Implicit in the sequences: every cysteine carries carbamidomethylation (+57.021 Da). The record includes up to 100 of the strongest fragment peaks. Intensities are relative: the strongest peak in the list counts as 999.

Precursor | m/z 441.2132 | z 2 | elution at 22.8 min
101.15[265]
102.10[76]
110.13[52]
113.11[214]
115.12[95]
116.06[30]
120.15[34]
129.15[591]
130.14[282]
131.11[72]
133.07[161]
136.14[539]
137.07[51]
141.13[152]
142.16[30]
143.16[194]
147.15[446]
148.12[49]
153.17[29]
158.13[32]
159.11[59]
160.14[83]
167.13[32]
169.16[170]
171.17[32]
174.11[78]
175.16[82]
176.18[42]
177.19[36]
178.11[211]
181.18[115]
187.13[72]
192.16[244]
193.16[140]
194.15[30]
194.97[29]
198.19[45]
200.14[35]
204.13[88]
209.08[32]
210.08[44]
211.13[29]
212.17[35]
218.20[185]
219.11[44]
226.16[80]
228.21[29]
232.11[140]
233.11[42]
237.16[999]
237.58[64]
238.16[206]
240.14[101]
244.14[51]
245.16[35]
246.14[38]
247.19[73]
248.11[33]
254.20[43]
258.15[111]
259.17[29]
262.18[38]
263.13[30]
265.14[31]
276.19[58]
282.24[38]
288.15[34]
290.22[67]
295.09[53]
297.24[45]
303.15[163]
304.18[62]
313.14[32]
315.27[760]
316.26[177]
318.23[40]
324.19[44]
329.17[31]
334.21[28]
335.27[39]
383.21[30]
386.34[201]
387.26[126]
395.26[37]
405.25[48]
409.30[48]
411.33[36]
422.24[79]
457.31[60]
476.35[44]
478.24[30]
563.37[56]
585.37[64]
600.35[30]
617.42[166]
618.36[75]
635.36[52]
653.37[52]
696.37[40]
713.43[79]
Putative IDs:
1. TYCAAPAK [99%]
Mods: only the fixed ones
Molecular formula: C38H60N10O12S
Theoretical neutral mass: 880.4113 Da
Intensity explained: 40%
Observed mass: 880.412 Da
Residues whose order the peaks leave open: T1-Y2
Peak assignments: {"237.16": "a2", "315.27": "y3", "129.15": "y1-H2O", "136.14": "Imm-Y", "147.15": "y1", "386.34": "y4", "218.20": "y2", "617.42": "y6", "618.36": "y6 isotope", "247.19": "b2-H2O", "457.31": "y5", "297.24": "y3-H2O", "265.14": "b2", "600.35": "y6-NH3", "478.24": "b4-H2O"}

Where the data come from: Proteins were cut into peptides with trypsin. The fragmentation method was HCD. The fragment scans are low resolution (about ±0.5 m/z).